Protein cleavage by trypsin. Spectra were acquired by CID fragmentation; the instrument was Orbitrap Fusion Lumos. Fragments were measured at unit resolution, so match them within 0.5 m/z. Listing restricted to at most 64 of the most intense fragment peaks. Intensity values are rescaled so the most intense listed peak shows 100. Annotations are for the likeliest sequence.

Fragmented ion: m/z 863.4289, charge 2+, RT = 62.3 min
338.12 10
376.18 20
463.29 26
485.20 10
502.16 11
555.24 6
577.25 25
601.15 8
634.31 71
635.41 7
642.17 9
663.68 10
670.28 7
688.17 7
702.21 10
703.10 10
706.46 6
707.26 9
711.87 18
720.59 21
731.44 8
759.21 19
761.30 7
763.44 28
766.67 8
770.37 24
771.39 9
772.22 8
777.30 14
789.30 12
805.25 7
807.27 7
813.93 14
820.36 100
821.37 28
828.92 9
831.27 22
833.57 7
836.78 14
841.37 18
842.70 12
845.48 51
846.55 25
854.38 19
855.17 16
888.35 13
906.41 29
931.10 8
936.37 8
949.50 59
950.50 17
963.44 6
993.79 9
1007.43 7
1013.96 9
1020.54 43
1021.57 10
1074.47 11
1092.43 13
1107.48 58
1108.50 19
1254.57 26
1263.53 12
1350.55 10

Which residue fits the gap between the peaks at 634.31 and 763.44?
The interval measures 129.13 and matches glutamate (E), residue mass 129.04.

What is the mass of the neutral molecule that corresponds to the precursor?
The expression (m/z − 1.00728) × 2 evaluates to 1724.843 Da.

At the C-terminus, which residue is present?
Lysine, K.

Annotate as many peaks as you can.
376.18 (y1) | 463.29 (y2) | 577.25 (y3) | 634.31 (y4) | 763.44 (y5) | 820.36 (y6) | 949.50 (y7) | 1020.54 (y8) | 1107.48 (y9) | 1254.57 (y10) | 770.37 (y13 2+) | 813.93 (y14 2+) | 706.46 (b7) | 777.30 (b8) | 906.41 (b9) | 963.44 (b10) | 1092.43 (b11) | 1263.53 (b13) | 1350.55 (b14) | 761.30 (y13-H2O 2+) | 688.17 (b7-H2O) | 888.35 (b9-H2O) | 1074.47 (b11-H2O) | 854.38 (precursor-H2O 2+) | 635.41 (y4 13C) | 821.37 (y6 13C) | 950.50 (y7 13C) | 1021.57 (y8 13C) | 1108.50 (y9 13C)

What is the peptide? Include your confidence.
* VSVGEFSAEGEGNSK(+229.16): 0.99

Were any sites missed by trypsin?
Missed cleavages: none.

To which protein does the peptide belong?
Double-stranded RNA-binding protein Staufen homolog 2 (STAU2, Q9NUL3), residues 243 to 257.

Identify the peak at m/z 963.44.
m/z 963.44 is identified as b10, representing the first 10 residues (VSVGEFSAEG), charge 1+.